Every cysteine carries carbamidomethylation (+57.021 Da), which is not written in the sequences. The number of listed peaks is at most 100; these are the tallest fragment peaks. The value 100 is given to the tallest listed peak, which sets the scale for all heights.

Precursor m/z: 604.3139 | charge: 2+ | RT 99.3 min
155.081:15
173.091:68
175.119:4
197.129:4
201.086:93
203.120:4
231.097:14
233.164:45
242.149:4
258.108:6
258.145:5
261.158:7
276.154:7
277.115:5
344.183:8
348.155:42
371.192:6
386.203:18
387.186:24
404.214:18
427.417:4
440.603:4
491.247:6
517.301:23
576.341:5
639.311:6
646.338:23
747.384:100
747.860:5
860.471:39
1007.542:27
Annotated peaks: y2+ +EK (276.154) | y3+ +Q (404.214) | y4+ +I (517.301) | y5+ +E (646.338) | y6+ +T (747.384) | y7+ +I (860.471) | y8+ +F (1007.542) | b2+ +AE (201.086) | b3+ +F (348.155) | y2-H2O+ (258.145) | y3-H2O+ (386.203) | y3-NH3+ (387.186) | a2+ (173.091) | int TE (231.097) | int FI-CO (233.164) | int IQ (242.149) | int QE (258.108) | int FI (261.158) | int EF (277.115) | int ITE (344.183) | int EIQ (371.192) | int EFIT (491.247)
Best candidate: AEFITEIQEK
Reliability: secure
Next best: none found
PTMs: none
Calculated mass: 1206.6132 Da
Cleavages seen: 7 of 9
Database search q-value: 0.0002
Neutral mass: 1206.613 Da

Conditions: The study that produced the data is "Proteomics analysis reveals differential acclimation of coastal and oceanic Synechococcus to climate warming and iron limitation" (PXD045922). Conditions of this sample: organism: Synechococcus sp; material: cells; medium: Aquil synthetic seawater. Digestion was done with trypsin. Data were collected on Q Exactive.